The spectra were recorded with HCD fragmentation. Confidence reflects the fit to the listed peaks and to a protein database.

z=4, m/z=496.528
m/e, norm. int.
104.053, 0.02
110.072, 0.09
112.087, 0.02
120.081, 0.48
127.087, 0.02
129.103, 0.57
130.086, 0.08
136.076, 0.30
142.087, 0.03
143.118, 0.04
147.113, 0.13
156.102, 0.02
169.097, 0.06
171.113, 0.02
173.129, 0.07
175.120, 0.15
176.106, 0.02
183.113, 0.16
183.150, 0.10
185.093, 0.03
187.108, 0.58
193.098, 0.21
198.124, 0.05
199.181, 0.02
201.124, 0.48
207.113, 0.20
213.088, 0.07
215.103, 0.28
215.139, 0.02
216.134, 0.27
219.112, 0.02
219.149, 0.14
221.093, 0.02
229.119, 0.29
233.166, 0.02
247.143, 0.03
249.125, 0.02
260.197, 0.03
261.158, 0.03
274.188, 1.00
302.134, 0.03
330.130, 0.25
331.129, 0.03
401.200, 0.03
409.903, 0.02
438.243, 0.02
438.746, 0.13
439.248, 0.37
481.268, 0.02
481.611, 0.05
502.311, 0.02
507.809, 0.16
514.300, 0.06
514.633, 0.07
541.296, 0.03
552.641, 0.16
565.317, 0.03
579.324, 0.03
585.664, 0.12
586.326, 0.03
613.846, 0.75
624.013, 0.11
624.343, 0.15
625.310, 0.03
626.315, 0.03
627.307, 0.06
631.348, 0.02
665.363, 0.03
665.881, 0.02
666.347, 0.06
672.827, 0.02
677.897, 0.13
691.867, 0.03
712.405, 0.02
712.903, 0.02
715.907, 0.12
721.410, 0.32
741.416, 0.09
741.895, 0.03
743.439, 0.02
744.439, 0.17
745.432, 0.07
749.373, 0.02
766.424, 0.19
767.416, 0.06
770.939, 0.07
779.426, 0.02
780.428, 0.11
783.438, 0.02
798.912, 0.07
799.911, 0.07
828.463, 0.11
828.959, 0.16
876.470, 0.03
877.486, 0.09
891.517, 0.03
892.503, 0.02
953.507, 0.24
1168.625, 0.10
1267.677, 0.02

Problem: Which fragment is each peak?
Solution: 112.087 -> imm R-NH3, 175.120 -> y1+, 201.124 -> a2+, 229.119 -> b2+, 274.188 -> y2+, 302.134 -> int(DVS), 330.130 -> int(DVD), 481.268 -> y13+++, 507.809 -> y9++, 514.300 -> y14+++, 514.633 -> y14+++ iso1, 552.641 -> y15+++, 565.317 -> y10++, 585.664 -> y16+++, 613.846 -> y11++, 624.013 -> y17+++, 624.343 -> y17+++ iso1, 677.897 -> y12++, 712.405 -> y6-NH3+, 712.903 -> y13-NH3++, 721.410 -> y13++, 770.939 -> y14++, 783.438 -> y7-NH3+, 828.463 -> y15++, 828.959 -> y15++ iso1

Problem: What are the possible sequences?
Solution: IDVDVSKPDLTAALRDVR
Conf.: very strong

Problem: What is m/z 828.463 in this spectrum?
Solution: m/z 828.463 is assigned as y15++, that is, the last 15 residues (DVSKPDLTAALRDVR), charge 2+.

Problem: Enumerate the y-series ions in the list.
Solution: y1, y2, y9, y10, y11, y12, y13, y14, y15, y16 and y17.

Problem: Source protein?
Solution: Vimentin (VIM, P08670), residues 256 to 273.